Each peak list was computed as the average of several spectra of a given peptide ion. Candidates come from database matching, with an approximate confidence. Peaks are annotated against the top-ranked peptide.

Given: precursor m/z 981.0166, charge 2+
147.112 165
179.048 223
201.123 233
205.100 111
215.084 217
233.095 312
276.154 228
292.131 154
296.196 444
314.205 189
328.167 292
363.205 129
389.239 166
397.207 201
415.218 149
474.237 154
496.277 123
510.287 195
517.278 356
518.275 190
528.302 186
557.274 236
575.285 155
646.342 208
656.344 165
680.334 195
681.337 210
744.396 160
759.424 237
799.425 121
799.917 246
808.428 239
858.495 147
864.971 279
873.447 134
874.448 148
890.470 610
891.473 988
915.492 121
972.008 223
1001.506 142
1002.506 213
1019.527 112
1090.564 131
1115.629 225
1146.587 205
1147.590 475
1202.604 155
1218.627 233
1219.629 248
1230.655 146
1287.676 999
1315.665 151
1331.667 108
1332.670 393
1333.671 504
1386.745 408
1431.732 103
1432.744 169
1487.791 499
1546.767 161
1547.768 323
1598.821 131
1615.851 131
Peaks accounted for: y1 147.112, y2 276.154, y3 389.239, y5 646.342, y6 759.424, y7 858.495, y9 1115.629, y10 1230.655, y11 1287.676, y12 1386.745, y13 1487.791, y13++ 744.396, y14 1615.851, y14++ 808.428, y15++ 864.971, y16++ 915.492, b2 233.095, b4 474.237, b5 575.285, b11 1202.604, y14-NH3 1598.821, y14-H2O++ 799.425, y14-NH3++ 799.917, b2-H2O 215.084, b3-H2O 328.167, b5-H2O 557.274, b6-H2O 656.344, a2 205.100, precursor-H2O++ 972.008, int TV 201.123
Proposed sequence: MTIQTVGDEKVLEQIEK
Conf.: near certain, 99%
Mods: none
Organism: Escherichia coli
Order taken from the database: E9-K10, E13-Q14

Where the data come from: Sample source (organism): Escherichia coli. Ions fragmented via HCD.